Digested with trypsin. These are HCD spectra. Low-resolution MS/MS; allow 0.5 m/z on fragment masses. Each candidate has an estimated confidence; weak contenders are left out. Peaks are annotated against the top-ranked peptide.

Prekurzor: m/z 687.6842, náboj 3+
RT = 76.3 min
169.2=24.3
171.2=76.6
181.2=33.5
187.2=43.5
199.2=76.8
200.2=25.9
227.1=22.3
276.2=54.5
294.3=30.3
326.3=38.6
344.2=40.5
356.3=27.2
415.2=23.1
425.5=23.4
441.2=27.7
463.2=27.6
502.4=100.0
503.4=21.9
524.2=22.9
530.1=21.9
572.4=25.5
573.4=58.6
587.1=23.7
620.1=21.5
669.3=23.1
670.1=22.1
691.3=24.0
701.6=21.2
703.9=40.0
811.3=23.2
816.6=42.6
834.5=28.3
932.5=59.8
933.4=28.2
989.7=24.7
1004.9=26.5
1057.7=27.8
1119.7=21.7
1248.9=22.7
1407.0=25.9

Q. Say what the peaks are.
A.
* 276.2 = y2
* 502.4 = y4
* 573.4 = y5
* 701.6 = y6
* 816.6 = y7
* 1057.7 = y9
* 587.1 = y10^2
* 1407.0 = y12
* 703.9 = y12^2
* 811.3 = y14^2
* 932.5 = y16^2
* 199.2 = b2
* 441.2 = b4
* 181.2 = b2-H2O
* 294.3 = b3-H2O
* 171.2 = a2
* 503.4 = y4 13C

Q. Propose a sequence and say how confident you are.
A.
* PTIETLAYDQIDKAPEEK (confident)

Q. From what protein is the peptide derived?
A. Elongation factor Tu (tufA, Q9R342), residues 41 to 58.

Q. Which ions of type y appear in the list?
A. y2, y4, y5, y6, y7, y9, y10, y12, y14 and y16.

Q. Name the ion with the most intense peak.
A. Ion: y4. m/z: 502.4. Corresponds to the last 4 residues (PEEK), charge 1+.